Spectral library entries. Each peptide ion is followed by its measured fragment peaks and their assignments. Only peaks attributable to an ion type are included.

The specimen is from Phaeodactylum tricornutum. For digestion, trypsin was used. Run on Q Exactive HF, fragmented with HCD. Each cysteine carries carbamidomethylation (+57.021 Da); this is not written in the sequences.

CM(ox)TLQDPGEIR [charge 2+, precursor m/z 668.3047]
(101.071,257) = immonium Q
(104.053,122) = immonium M
(133.043,103) = a1
(158.092,46) = y1-17
(175.119,366) = y1
(284.123,88) = internal-PGE
(288.204,179) = y2
(308.073,180) = b2
(391.111,93) = b3-18
(409.121,48) = b3
(571.319,999) = y5
(1028.529,110) = y9
Confidence: secure, 99%